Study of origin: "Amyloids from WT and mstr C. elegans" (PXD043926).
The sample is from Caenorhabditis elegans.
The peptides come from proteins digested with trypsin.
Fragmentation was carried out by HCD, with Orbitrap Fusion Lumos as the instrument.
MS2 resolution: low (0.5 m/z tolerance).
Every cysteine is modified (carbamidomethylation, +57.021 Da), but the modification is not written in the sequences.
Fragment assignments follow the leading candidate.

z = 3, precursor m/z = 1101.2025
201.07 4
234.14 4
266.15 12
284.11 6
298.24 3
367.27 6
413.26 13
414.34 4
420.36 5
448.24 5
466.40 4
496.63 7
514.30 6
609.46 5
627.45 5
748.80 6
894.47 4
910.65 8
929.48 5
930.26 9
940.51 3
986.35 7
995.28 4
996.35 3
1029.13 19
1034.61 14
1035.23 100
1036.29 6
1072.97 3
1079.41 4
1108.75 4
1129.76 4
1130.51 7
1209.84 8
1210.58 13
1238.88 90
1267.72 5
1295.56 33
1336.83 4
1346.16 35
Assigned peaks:
  234.14 y2
  420.36 y4
  894.47 y8
  1108.75 y10
  929.48 y17^2
  1035.23 y19^2
  1129.76 y21^2
  1034.61 y29^3
  201.07 b2
  298.24 b3
  367.27 b4-18
  466.40 b5-18
Proposed sequence: SLPSVETLGCTSVICSDKTGTLTTNQMSVSK, 0.90
Molecular formula: C135H233N37O52S3; Calculated mass: 3300.5887 Da; Intensity explained: 32%; Cleavages seen: 9 of 30; Observed mass: 3300.586 Da